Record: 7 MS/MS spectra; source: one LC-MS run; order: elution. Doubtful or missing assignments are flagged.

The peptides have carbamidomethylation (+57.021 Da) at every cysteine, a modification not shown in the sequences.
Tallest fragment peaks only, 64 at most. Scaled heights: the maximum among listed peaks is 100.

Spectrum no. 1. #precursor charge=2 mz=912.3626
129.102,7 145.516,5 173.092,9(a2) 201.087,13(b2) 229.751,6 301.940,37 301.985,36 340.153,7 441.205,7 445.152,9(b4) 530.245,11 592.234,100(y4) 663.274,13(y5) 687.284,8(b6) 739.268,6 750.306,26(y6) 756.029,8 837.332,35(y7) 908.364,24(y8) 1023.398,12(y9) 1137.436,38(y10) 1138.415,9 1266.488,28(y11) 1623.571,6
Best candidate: AEEDLENDASSAPCCR - 0.99
Elemental formula: C69H110N22O32S2; Monoisotopic mass: 1822.7098 Da

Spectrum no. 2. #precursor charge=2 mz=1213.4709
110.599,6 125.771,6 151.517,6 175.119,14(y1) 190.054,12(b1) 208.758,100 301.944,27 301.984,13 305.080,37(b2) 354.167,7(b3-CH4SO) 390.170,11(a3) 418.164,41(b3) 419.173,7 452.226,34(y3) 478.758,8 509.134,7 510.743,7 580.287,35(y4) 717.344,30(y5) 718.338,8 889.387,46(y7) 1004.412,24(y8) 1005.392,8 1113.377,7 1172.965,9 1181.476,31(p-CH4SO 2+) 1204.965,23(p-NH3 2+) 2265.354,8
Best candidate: (ac)-M(ox)DLMNDNSNNSQDGDHQNYR - 0.90
Elemental formula: C93H140N32O41S2; Monoisotopic mass: 2424.9295 Da

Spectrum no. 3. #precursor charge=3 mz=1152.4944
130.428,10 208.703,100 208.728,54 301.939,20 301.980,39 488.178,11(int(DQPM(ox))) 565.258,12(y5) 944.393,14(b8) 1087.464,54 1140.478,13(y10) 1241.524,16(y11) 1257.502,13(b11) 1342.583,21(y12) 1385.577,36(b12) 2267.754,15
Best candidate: NNQTDHSFPTDQPM(ox)QDAAVTTTDMDISESSR - 0.60; or other - 0.40

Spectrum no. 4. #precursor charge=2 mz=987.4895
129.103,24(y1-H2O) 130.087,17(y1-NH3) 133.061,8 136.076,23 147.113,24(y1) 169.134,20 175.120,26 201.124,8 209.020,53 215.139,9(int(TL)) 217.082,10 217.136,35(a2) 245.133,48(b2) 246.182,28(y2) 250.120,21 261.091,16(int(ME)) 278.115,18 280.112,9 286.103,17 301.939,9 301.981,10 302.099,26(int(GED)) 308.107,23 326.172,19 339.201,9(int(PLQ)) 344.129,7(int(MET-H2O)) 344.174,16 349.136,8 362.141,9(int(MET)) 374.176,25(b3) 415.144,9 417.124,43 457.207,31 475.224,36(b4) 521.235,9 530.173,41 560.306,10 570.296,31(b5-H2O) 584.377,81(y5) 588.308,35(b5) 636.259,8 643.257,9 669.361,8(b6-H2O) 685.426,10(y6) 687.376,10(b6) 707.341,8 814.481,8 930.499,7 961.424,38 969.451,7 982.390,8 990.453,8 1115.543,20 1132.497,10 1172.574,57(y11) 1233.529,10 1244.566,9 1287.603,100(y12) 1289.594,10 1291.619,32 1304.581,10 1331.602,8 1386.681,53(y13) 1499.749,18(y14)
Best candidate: LMETLVDGGEDETPLQVK - 0.99
Elemental formula: C84H140N20O32S; Monoisotopic mass: 1972.9663 Da

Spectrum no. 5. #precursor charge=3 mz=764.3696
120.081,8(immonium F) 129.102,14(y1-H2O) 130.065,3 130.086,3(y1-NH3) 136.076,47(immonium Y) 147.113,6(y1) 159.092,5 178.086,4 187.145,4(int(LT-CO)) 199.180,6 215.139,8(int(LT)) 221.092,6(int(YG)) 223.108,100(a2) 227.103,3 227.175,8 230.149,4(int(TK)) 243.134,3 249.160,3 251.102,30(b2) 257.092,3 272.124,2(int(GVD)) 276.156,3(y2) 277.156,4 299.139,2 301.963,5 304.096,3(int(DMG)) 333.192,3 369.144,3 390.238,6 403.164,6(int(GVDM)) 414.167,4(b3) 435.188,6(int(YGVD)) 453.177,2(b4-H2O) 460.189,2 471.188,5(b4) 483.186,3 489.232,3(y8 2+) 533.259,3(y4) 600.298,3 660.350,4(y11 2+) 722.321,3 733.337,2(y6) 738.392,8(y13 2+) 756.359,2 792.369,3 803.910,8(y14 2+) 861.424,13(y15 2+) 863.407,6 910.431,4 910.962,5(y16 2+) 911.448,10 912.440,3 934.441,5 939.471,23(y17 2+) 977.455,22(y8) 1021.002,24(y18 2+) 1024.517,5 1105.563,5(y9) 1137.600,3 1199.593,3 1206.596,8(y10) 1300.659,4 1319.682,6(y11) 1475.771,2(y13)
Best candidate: SYYGVDMGVLTKPFAEEQEK - 0.99
Elemental formula: C103H155N23O34S; Monoisotopic mass: 2290.0828 Da

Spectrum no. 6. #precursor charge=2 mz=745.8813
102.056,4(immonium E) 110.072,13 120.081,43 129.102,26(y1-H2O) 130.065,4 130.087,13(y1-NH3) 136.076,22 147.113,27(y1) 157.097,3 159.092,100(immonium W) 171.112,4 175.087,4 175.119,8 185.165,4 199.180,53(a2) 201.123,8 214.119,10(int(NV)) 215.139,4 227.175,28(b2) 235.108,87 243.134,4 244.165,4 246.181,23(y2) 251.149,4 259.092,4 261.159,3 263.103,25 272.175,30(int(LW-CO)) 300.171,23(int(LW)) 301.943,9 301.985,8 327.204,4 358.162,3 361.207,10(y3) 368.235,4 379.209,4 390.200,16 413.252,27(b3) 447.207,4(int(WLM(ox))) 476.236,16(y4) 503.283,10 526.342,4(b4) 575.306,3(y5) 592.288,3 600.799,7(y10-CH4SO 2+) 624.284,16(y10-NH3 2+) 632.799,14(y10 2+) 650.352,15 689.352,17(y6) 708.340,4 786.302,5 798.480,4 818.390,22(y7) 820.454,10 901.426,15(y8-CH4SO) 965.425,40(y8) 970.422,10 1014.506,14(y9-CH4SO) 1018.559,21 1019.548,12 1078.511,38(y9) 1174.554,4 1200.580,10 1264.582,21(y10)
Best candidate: LLWLM(ox)ENVDDVK - 0.99
Elemental formula: C67H107N15O21S; Monoisotopic mass: 1489.7487 Da

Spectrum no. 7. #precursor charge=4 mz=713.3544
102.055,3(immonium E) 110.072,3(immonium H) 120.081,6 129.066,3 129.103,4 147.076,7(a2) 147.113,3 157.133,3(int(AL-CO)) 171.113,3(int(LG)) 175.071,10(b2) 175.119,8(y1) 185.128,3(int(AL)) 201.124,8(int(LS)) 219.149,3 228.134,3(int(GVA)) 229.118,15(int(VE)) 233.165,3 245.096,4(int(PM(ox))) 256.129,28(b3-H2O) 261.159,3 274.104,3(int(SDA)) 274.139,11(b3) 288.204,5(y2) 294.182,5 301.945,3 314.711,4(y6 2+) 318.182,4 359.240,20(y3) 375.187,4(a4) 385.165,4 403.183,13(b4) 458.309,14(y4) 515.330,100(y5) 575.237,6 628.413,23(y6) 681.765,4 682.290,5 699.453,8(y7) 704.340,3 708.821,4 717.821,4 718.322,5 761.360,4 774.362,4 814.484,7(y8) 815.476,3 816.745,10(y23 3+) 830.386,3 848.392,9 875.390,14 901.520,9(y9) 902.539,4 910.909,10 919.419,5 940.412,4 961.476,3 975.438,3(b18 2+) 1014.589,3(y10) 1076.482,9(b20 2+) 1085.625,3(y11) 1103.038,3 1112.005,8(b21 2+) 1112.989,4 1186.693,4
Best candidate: SSVEPM(ox)GEESDHIHITALSDALGVAIR - 0.99
Elemental formula: C120H196N34O44S; Monoisotopic mass: 2849.3865 Da

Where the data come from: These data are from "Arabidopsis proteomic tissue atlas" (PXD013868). The origin of the sample is Arabidopsis thaliana. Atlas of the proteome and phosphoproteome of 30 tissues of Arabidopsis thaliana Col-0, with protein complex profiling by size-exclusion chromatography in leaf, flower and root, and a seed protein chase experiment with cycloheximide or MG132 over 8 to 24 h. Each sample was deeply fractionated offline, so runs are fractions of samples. Tissues homogenized, trypsin digested; full proteome fractionated by hydrophilic strong anion exchange (24 fractions), phosphopeptides IMAC-enriched and basic RP fractionated; native SEC (Superose 6, 80 fractions); DDA on Q Exactive HF. The sample: strain: Columbia-0; genotype: wild type. The protease here was trypsin. Instrument: Q Exactive HF; fragmentation: HCD.